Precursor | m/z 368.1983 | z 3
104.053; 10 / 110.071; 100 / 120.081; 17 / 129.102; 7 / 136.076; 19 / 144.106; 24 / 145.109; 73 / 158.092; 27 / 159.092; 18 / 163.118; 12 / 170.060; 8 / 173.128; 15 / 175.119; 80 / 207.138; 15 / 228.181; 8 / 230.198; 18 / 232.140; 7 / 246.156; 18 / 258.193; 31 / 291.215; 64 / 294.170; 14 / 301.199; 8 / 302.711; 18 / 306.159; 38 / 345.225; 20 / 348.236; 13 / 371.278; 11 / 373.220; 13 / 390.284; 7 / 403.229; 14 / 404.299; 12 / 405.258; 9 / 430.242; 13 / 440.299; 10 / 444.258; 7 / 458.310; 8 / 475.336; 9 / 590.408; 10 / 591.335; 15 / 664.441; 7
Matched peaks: 175.119 = y1+ +R; 403.229 = y3+ +LD; 246.156 = b1+ +[iTRAQ4plex]-T; 345.225 = b2+ +V; 158.092 = y1-NH3+; 104.053 = imm. M; 110.071 = imm. H; 145.109 = cleaved tag
Best match: [iTRAQ4plex]-TVMSHLDR
Confidence: toss-up, 60%
Could also be: other (toss-up, 40%)
Neutral mass: 1101.573 Da

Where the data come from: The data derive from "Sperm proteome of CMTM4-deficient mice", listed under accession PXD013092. Origin (species): Mus musculus. Experimental condition: material: sperm; itraq mix: Cmtm4 knockout and wild type. Protein digestion was performed with trypsin. Instrument for these spectra: Q Exactive.